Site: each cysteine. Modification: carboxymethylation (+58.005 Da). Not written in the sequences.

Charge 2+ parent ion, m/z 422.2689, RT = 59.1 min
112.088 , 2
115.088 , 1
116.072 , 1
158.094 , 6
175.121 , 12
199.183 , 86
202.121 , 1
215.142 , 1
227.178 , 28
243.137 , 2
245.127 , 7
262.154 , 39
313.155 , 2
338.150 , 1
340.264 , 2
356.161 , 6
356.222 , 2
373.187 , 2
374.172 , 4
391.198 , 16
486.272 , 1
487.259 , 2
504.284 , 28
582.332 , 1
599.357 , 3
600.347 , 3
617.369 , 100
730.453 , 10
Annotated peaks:
y1 +R	175.121
y5	617.369
y6 +L	730.453
b2 +LL	227.178
b3 +E	356.222
y1-NH3	158.094
y5-H2O	599.357
y5-NH3	600.347
a2	199.183
LE-CO internal	215.142
LE internal	243.137
imm R-NH3	112.088
Match: LLESLIR (fair)
Neutral mass: 842.523 Da

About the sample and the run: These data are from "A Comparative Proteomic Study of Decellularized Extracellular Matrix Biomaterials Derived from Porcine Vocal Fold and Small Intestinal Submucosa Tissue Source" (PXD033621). The material is from Sus scrofa. The enzyme used for digestion was trypsin. Measurements were performed with Orbitrap Fusion as the instrument.